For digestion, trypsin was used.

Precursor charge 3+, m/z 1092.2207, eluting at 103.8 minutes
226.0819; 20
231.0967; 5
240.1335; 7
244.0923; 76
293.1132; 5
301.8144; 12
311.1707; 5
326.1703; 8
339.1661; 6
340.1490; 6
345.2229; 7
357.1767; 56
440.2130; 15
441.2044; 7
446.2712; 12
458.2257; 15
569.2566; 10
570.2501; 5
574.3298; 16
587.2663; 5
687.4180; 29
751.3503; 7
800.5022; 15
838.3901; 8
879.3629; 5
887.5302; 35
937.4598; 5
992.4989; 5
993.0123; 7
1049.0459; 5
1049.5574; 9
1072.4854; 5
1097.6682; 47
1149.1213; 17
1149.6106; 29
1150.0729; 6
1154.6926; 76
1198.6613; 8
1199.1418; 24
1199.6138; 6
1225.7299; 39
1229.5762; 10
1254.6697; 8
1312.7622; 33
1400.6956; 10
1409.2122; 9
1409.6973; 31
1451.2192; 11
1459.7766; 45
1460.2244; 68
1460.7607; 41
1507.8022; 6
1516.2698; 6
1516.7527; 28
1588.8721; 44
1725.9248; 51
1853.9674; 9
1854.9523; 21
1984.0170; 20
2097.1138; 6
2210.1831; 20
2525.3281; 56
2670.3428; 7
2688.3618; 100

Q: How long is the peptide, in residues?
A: Peptide length = 29 residues.

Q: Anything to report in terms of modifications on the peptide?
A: None to report.

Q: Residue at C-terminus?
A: Arginine [R].

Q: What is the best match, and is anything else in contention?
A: NELTEYEVSLLEEHEFSAGPLSILQTAVR
Chance of being right: 99%
Also possible: none

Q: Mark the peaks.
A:
b2-H2O 226.0819
TE internal 231.0967
b2 244.0923
EY internal 293.1132
b3-H2O 339.1661
b3-NH3 340.1490
y3 345.2229
b3 357.1767
b4-H2O 440.2130
b4-NH3 441.2044
y4 446.2712
b4 458.2257
b5-H2O 569.2566
b5-NH3 570.2501
y5 574.3298
b5 587.2663
y6 687.4180
y7 800.5022
b7 879.3629
y8 887.5302
y18^2+ 992.4989
y19^2+ 1049.0459
y10 1097.6682
y21^2+ 1149.1213
y11 1154.6926
y22^2+ 1198.6613
y12 1225.7299
b22-NH3^2+ 1229.5762
y23-NH3^2+ 1254.6697
y13 1312.7622
y25-NH3^2+ 1400.6956
y25^2+ 1409.2122
y26-NH3^2+ 1451.2192
y27^2+ 1516.2698
y15 1588.8721
y16 1725.9248
y17 1854.9523
y18 1984.0170
y19 2097.1138
y20 2210.1831
y23 2525.3281
y24-H2O 2670.3428
y24 2688.3618

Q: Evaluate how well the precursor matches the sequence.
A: That is an error of -0.1 ppm, since the calculated m/z is 1092.2208.

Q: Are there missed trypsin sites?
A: None present.